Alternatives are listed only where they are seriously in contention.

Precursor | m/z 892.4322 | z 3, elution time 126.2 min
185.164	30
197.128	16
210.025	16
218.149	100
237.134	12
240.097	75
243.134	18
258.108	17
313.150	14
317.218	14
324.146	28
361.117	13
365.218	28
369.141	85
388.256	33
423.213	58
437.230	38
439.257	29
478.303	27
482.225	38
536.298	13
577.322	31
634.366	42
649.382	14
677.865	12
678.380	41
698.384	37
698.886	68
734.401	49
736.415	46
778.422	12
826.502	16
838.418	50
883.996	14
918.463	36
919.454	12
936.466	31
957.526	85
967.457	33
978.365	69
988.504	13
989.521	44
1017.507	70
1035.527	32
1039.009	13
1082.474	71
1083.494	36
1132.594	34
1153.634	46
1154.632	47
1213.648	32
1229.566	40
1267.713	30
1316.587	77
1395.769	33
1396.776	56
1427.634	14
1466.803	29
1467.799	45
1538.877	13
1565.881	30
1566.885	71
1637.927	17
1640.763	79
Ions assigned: y2 218.149, b3-18 369.141, y14 1640.763, y11 1316.587, b2-18 240.097, y9 1082.474, b8-18 1017.507, internal WHV 423.213, y7 838.418, y6 678.380, y10 1229.566, b4-18 482.225, internal LWH 437.230, b7-18 918.463, b9 1132.594, y8 967.457, b8 1035.527, b10-18 1213.648, b7 936.466, y3 365.218, internal WH 324.146, y4 478.303, internal EL 243.134, b2 258.108, internal VP 197.128, y12-17 1427.634, internal LWHV 536.298, internal EC[Carbamidomethyl]A 361.117, internal HV 237.134, b15^2 919.454
Leading candidate: EQELLWHVPVQSFDEC[Carbamidomethyl]AELFAK
Conf.: 0.99
Cleavages seen: 13 of 21
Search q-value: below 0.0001
Organism: Pseudomonas aeruginosa

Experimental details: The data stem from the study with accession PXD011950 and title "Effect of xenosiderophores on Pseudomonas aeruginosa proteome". Sample species: Pseudomonas aeruginosa PAO1. Experimental condition: strain: PAO1; material: cell lysate; medium: iron-starvation medium. Peptides were generated by digestion with trypsin. The data come from Q Exactive.